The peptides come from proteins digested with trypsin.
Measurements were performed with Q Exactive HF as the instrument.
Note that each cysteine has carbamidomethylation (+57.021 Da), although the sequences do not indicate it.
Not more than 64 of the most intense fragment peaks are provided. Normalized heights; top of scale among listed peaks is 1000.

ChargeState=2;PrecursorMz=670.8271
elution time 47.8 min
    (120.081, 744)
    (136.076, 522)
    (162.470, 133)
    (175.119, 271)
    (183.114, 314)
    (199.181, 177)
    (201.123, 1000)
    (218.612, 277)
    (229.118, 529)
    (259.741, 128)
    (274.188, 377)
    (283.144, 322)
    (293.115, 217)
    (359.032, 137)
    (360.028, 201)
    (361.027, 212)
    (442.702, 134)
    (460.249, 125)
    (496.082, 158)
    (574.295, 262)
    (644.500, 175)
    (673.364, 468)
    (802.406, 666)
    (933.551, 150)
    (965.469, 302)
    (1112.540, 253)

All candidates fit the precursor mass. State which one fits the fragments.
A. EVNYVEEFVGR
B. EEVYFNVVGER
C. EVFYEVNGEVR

Option C, EVFYEVNGEVR.

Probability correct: 99%
Ions assigned: immonium F (120.08), immonium Y (136.08), y1 (175.12), a2 (201.12), b2 (229.12), y2 (274.19), YE internal (293.12), y4 (460.25), y5 (574.30), y6 (673.36), y7 (802.41), y8 (965.47), y9 (1112.54)